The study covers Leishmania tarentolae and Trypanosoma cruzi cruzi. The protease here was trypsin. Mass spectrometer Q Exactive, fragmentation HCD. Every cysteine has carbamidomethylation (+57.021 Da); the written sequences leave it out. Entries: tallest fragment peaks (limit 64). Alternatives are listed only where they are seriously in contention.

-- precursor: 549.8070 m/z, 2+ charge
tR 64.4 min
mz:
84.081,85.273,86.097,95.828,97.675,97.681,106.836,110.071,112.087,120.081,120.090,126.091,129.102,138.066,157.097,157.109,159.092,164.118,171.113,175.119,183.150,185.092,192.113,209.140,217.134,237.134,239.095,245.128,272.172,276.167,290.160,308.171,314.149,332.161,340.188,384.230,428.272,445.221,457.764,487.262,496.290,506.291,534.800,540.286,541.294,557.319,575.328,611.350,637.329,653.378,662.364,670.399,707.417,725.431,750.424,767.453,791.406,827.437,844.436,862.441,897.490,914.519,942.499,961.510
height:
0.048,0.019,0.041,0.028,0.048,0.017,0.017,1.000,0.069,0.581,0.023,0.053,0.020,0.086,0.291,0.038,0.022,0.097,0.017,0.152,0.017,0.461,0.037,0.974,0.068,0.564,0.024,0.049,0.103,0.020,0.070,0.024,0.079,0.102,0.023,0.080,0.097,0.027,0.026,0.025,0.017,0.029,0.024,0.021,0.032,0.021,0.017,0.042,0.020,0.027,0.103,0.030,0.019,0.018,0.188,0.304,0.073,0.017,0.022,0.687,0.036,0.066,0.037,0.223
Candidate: SPFPLERPR 99%
PTMs: none; Chemical formula: C50H79N15O13; Monoisotopic mass: 1097.5982 Da; Precursor mass error: +1.2 ppm; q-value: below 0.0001; Observed mass: 1097.599 Da
Ion assignments: 175.119: y(1), 272.172: y(2), 428.272: y(3), 557.319: y(4), 670.399: y(5), 767.453: y(6), 384.230: y(6)++, 914.519: y(7), 457.764: y(7)++, 506.291: y(8)++, 185.092: b(2), 332.161: b(3), 827.437: b(7), 157.109: y(1)-H2O, 540.286: y(4)-NH3, 653.378: y(5)-NH3, 750.424: y(6)-NH3, 897.490: y(7)-NH3, 314.149: b(3)-H2O, 157.097: a(2), 541.294: precursor-NH3++, 340.188: internal PLE, 496.290: internal PLER, 86.097: immonium L/I, 112.087: immonium R-NH3, 120.081: immonium F
Another precursor seems to contribute: HVAESLWTR [z=2] - 237.134: b(2), 276.167: y(2), 308.171: b(3), 575.328: y(4), 637.329: b(6), 662.364: y(5), 791.406: y(6), 862.441: y(7), 961.510: y(8)